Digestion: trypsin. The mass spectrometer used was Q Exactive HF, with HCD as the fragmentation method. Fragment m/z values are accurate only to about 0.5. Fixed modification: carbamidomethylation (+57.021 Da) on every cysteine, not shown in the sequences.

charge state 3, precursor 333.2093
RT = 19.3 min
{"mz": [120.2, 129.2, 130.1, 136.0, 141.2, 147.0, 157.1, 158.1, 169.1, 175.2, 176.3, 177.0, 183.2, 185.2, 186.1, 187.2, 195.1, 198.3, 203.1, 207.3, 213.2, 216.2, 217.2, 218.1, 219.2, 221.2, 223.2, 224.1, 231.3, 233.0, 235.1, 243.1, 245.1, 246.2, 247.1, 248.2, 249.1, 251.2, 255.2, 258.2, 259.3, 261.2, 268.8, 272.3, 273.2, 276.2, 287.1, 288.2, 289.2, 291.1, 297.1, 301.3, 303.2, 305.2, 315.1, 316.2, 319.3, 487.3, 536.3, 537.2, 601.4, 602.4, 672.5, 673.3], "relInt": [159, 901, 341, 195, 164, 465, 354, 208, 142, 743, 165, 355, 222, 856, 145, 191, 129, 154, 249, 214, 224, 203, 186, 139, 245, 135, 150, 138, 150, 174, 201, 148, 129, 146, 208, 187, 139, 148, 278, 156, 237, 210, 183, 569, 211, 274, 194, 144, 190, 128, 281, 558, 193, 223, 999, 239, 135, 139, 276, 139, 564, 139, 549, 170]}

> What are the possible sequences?
1. LVLAGGSKPR (98%)

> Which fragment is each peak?
157.1 is y(1)-H2O | 175.2 is y(1) | 185.2 is a(2) | 213.2 is b(2) | 255.2 is y(2)-NH3 | 272.3 is y(2) | 301.3 is y(6)++ | 487.3 is y(4) | 601.4 is y(6) | 602.4 is y(6) iso1 | 672.5 is y(7) | 673.3 is y(7) iso1